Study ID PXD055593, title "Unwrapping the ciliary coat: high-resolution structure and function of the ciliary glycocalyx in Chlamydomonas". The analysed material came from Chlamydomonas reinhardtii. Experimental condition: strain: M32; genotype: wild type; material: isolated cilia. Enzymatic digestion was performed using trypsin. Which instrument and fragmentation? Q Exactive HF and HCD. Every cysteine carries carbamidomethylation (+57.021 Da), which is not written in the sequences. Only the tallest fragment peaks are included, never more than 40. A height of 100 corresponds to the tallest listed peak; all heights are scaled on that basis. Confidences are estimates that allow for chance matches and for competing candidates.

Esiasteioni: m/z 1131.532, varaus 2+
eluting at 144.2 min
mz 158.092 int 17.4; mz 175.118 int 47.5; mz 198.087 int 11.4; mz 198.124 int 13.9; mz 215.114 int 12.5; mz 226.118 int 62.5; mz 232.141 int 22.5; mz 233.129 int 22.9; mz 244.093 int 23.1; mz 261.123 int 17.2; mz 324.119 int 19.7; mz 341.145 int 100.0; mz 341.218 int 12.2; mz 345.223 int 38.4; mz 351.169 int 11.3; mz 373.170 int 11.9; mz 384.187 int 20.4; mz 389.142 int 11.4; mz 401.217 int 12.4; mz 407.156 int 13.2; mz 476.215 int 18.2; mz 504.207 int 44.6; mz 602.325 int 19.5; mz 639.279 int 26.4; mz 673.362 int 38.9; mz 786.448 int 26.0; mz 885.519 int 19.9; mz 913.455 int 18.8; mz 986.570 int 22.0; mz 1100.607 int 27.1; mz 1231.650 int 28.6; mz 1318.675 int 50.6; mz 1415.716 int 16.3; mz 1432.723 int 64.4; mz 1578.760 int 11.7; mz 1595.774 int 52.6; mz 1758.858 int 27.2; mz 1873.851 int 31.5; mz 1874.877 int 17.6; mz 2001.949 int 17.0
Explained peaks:
  158.092 y1-NH3
  175.118 y1
  198.124 internal PQ-CO
  215.114 y2-NH3
  226.118 internal PQ
  232.141 y2
  233.129 a2
  244.093 internal QD
  261.123 b2
  341.145 internal PQD
  345.223 y3
  407.156 internal QDY
  476.215 a4
  504.207 b4
  602.325 y5
  673.362 y6
  786.448 y7
  885.519 y8
  986.570 y9
  1100.607 y10
  1231.650 y11
  1318.675 y12
  1415.716 y13-NH3
  1432.723 y13
  1578.760 y14-NH3
  1595.774 y14
  1758.858 y15
  1873.851 y16
  2001.949 y17
Suggested sequence: YPQDYYNSMNTVLAQELGR 0.99
Explained intensity: 84%